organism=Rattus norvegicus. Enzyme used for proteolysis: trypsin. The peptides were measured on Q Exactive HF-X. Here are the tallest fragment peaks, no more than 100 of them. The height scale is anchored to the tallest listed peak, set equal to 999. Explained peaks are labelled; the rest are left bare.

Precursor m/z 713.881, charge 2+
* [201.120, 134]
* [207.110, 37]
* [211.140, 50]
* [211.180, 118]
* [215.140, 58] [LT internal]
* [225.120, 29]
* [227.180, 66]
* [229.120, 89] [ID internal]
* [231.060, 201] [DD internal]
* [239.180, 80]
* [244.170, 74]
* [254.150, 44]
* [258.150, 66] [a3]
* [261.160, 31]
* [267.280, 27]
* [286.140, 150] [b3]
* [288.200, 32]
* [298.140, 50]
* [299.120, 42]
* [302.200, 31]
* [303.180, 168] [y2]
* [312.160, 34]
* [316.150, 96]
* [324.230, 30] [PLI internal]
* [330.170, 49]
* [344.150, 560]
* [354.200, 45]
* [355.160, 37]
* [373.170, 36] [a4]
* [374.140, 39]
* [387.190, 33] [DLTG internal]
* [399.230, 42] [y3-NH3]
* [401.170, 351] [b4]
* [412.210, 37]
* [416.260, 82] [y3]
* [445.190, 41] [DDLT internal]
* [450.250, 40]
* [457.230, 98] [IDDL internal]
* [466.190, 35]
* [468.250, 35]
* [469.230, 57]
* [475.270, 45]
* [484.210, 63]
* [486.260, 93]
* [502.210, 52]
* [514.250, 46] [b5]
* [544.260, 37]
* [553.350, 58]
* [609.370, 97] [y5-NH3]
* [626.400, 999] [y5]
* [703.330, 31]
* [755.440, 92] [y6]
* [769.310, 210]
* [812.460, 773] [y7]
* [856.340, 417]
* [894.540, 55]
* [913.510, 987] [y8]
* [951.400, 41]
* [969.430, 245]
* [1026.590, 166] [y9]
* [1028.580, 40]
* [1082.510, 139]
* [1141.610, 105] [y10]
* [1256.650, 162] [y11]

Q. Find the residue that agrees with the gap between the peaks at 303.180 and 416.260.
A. The separation is 113.080, consistent with leucine or isoleucine (L/I) at residue mass 113.084.

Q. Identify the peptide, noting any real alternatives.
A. GIDDLTGEPLIQR (99%)

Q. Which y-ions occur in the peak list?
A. y2, y3, y5, y6, y7, y8, y9, y10 and y11.

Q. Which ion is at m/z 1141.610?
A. For m/z 1141.610, the assignment is y10: the last 10 residues (DLTGEPLIQR), charge 1+.

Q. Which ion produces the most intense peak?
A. Assignment for m/z 626.400: y5, i.e. the last 5 residues (PLIQR), charge 1+.